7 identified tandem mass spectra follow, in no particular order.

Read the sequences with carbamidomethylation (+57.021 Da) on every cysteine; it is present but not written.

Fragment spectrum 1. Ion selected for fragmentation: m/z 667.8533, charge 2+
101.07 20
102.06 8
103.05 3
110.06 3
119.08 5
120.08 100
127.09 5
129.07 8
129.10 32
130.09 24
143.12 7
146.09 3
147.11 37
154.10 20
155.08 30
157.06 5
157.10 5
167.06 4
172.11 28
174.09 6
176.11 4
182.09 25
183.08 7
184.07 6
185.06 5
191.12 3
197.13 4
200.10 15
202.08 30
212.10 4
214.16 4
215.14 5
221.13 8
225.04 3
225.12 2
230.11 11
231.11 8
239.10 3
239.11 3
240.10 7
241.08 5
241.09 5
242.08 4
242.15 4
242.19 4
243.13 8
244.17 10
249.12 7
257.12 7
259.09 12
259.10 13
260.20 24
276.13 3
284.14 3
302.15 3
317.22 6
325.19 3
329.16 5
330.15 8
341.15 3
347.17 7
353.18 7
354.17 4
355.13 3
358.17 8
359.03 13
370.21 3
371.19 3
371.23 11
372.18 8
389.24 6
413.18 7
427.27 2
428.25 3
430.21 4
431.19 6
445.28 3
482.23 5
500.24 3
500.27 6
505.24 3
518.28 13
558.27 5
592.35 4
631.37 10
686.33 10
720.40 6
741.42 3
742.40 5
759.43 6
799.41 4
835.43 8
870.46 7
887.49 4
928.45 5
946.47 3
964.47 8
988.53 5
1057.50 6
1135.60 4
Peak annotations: 147.11 -> y1, 260.20 -> y2, 389.24 -> y3, 518.28 -> y4, 631.37 -> y5, 759.43 -> y6, 887.49 -> y7, 988.53 -> y8, 1135.60 -> y9, 200.10 -> b2, 347.17 -> b3, 946.47 -> b8, 129.10 -> y1-18, 130.09 -> y1-17, 242.19 -> y2-18, 371.23 -> y3-18, 500.27 -> y4-18, 741.42 -> y6-18, 742.40 -> y6-17, 870.46 -> y7-17, 182.09 -> b2-18, 183.08 -> b2-17, 329.16 -> b3-18, 330.15 -> b3-17, 430.21 -> b4-18, 431.19 -> b4-17, 558.27 -> b5-18, 686.33 -> b6-18, 799.41 -> b7-18, 928.45 -> b8-18, 1057.50 -> b9-18, 101.07 -> a1, 172.11 -> a2, 212.10 -> int TQ-18, 214.16 -> int QI-28, 215.14 -> int IE-28, 221.13 -> int FT-28, 225.12 -> int IE-18, 230.11 -> int TQ, 231.11 -> int FT-18, 241.08 -> int EE-18, 242.15 -> int QI, 243.13 -> int IE, 249.12 -> int FT, 257.12 -> int QQ, 259.09 -> int EE, 353.18 -> int QIE-18, 354.17 -> int IEE-18, 358.17 -> int TQQ, 370.21 -> int QQI, 371.19 -> int QIE, 372.18 -> int IEE, 500.24 -> int QIEE, 505.24 -> int FTQQ, 102.06 -> imm E, 120.08 -> imm F
What it could be:
1. QAFTQQIEELK, secure, 99%
Monoisotopic mass: 1333.6878 Da; Backbone bonds with an ion: 9 of 10; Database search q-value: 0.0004; Observed mass: 1333.692 Da; Residues whose order the peaks leave open: Q1-A2

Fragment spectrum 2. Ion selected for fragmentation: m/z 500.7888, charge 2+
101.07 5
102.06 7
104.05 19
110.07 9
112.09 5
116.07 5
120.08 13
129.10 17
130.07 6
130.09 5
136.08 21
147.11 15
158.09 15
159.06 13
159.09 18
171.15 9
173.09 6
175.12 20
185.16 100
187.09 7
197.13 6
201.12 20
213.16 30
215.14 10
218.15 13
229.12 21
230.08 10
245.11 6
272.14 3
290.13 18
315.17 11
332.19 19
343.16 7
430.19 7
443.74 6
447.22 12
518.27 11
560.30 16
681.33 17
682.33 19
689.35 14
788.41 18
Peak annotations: 147.11 -> y1, 218.15 -> y2, 332.19 -> y3, 447.22 -> y4, 560.30 -> y5, 689.35 -> y6, 788.41 -> y7, 213.16 -> b2, 129.10 -> y1-18, 130.09 -> y1-17, 201.12 -> y2-17, 315.17 -> y3-17, 430.19 -> y4-17, 185.16 -> a2, 229.12 -> int VE, 230.08 -> int DN, 343.16 -> int IDN, 102.06 -> imm E
What it could be:
1. LVVEIDNAK, secure, 99%
Monoisotopic mass: 999.5601 Da; Backbone bonds with an ion: 7 of 8; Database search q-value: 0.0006; Observed mass: 999.563 Da; Residues whose order the peaks leave open: L1-V2

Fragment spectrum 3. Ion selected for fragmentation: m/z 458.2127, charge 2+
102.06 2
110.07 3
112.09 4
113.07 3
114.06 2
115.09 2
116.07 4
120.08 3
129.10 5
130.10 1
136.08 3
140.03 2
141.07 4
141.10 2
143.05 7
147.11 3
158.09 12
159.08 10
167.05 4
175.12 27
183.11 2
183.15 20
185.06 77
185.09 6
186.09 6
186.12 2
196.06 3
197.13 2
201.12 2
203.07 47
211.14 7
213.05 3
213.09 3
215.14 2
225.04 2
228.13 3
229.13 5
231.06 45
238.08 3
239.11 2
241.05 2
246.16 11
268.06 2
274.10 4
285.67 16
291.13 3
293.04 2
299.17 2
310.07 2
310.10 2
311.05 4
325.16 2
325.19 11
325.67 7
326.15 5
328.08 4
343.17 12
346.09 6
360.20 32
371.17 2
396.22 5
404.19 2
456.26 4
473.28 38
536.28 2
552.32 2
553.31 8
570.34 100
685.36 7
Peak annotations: 175.12 -> y1, 246.16 -> y2, 360.20 -> y3, 473.28 -> y4, 570.34 -> y5, 285.67 -> y5^2, 685.36 -> y6, 231.06 -> b2, 346.09 -> b3, 158.09 -> y1-17, 229.13 -> y2-17, 343.17 -> y3-17, 456.26 -> y4-17, 553.31 -> y5-17, 213.05 -> b2-18, 328.08 -> b3-18, 203.07 -> a2, 183.15 -> int PL-28, 185.09 -> int DP-28, 186.09 -> int NA, 211.14 -> int PL, 213.09 -> int DP, 228.13 -> int LN, 299.17 -> int LNA, 325.19 -> int PLN, 396.22 -> int PLNA, 112.09 -> imm R-17
What it could be:
1. DDDPLNAR, secure, 99%
Monoisotopic mass: 914.4094 Da; Backbone bonds with an ion: 6 of 7; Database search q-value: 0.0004; Source protein: Collagen alpha-2(VI) chain (Col6a2, Q02788); Position in protein: 884-891; Observed mass: 914.411 Da; Residues whose order the peaks leave open: none

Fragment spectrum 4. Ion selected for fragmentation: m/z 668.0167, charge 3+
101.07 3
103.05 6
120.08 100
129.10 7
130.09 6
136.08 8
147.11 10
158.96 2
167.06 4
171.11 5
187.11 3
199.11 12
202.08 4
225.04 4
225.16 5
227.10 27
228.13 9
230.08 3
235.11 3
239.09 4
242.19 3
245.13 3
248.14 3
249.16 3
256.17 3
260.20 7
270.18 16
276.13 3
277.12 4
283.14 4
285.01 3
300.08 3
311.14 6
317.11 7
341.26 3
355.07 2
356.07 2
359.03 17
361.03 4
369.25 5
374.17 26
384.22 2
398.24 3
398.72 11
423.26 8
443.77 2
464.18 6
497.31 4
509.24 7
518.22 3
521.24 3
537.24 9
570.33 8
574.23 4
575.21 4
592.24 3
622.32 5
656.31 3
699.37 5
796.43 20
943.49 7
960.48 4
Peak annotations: 147.11 -> y1, 260.20 -> y2, 423.26 -> y3, 570.33 -> y4, 699.37 -> y5, 796.43 -> y6, 398.72 -> y6^2, 943.49 -> y7, 171.11 -> b2, 270.18 -> b3, 369.25 -> b4, 497.31 -> b5, 960.48 -> b9, 129.10 -> y1-18, 130.09 -> y1-17, 242.19 -> a3, 341.26 -> a4, 199.11 -> int PE-28, 202.08 -> int SN, 227.10 -> int PE, 228.13 -> int VQ, 230.08 -> int ND, 235.11 -> int FS, 245.13 -> int FP, 248.14 -> int QF-28, 256.17 -> int GVV, 276.13 -> int QF, 277.12 -> int EF, 283.14 -> int FY-28, 311.14 -> int FY, 317.11 -> int SND, 374.17 -> int FPE, 384.22 -> int GVVQ, 464.18 -> int FSND, 521.24 -> int FPEF, 537.24 -> int PEFY, 101.07 -> imm Q, 120.08 -> imm F, 136.08 -> imm Y
What it could be:
1. IGVVQFSNDVFPEFYLK, secure, 99%
Monoisotopic mass: 2001.0248 Da; Backbone bonds with an ion: 12 of 16; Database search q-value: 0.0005; Source protein: Collagen alpha-3(VI) chain (Col6a3, E9PWQ3); Position in protein: 1472-1488; Observed mass: 2001.028 Da; Residues whose order the peaks leave open: I1-G2, F6-D9

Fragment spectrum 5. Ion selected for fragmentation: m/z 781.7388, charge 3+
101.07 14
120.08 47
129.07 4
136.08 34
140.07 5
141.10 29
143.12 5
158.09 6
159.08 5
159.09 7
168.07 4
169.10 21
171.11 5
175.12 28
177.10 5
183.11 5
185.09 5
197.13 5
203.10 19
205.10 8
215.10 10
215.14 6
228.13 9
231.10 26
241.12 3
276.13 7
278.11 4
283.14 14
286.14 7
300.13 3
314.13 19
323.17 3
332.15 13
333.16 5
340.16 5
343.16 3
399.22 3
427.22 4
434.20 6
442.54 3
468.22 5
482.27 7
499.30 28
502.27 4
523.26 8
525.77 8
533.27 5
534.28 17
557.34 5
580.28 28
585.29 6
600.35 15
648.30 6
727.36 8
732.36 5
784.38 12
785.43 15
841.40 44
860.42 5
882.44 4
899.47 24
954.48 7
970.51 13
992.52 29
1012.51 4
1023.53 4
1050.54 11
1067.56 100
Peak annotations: 175.12 -> y1, 499.30 -> y4, 600.35 -> y5, 785.43 -> y7, 899.47 -> y8, 970.51 -> y9, 1067.56 -> y10, 534.28 -> y10^2, 231.10 -> b2, 332.15 -> b3, 158.09 -> y1-17, 482.27 -> y4-17, 882.44 -> y8-17, 1050.54 -> y10-17, 525.77 -> y10-17^2, 314.13 -> b3-18, 427.22 -> b4-18, 585.29 -> b6-18, 732.36 -> b7-18, 860.42 -> b8-18, 203.10 -> a2, 141.10 -> int PA-28, 159.08 -> int TG, 169.10 -> int PA, 177.10 -> int GF-28, 197.13 -> int PV, 205.10 -> int GF, 215.10 -> int VD, 215.14 -> int TI, 228.13 -> int QV, 276.13 -> int FQ, 283.14 -> int PAN, 286.14 -> int VDA, 300.13 -> int NGQ, 333.16 -> int GFQ, 340.16 -> int PANG, 343.16 -> int QVD, 399.22 -> int VDAI, 434.20 -> int TGFQ, 468.22 -> int PANGQ, 101.07 -> imm Q, 120.08 -> imm F
What it could be:
1. TETITGFQVDAIPANGQTPVQR, probable, 90%
Monoisotopic mass: 2342.1866 Da; Backbone bonds with an ion: 9 of 21; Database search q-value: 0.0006; Source protein: Fibronectin (Fn1, P11276); Position in protein: 1928-1949; Observed mass: 2342.195 Da; Residues whose order the peaks leave open: T1-E2, I4-I12, G16-Q17, P19-Q21

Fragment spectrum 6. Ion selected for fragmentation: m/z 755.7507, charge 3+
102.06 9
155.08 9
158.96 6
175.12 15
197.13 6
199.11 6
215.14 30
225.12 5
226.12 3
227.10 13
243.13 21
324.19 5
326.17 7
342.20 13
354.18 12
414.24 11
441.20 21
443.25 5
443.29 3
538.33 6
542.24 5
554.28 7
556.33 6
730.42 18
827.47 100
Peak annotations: 175.12 -> y1, 730.42 -> y7, 827.47 -> y8, 414.24 -> y8^2, 243.13 -> b2, 342.20 -> b3, 556.33 -> b5, 225.12 -> b2-18, 324.19 -> b3-18, 538.33 -> b5-18, 102.06 -> a1, 215.14 -> a2, 155.08 -> int PG, 199.11 -> int TP, 226.12 -> int PGA, 227.10 -> int PE, 326.17 -> int PEV, 354.18 -> int PGAQ, 441.20 -> int PEVD, 443.25 -> int LSEI, 554.28 -> int PEVDL
What it could be:
1. ELVITPEVDLSEIPGAQISVR, probable, 90%
Monoisotopic mass: 2264.2264 Da; Backbone bonds with an ion: 6 of 20; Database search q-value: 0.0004; Source protein: Titin (Ttn, A2ASS6); Position in protein: 29345-29365; Observed mass: 2264.230 Da; Residues whose order the peaks leave open: E1-L2, I4-T5, P6-I13, G15-V20

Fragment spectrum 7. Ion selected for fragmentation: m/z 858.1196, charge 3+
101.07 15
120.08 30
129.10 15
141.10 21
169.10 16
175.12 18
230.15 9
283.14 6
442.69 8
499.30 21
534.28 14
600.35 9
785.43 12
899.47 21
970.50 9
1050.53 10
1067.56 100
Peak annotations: 175.12 -> y1, 499.30 -> y4, 600.35 -> y5, 785.43 -> y7, 899.47 -> y8, 970.50 -> y9, 1067.56 -> y10, 534.28 -> y10^2, 230.15 -> b2, 1050.53 -> y10-17, 141.10 -> int PA-28, 169.10 -> int PA, 283.14 -> int PAN, 101.07 -> imm Q, 120.08 -> imm F
What it could be:
1. TKTETITGFQVDAIPANGQTPVQR, probable, 90%
Monoisotopic mass: 2571.3293 Da; Backbone bonds with an ion: 8 of 23; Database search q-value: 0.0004; Source protein: Fibronectin (Fn1, P11276); Position in protein: 1926-1949; Observed mass: 2571.337 Da; Residues whose order the peaks leave open: T1-K2, T3-I14, G18-Q19, P21-Q23

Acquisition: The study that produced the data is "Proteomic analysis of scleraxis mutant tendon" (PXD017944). The sample was sourced from Mus musculus. Enzyme: trypsin. Spectra were acquired on Q Exactive.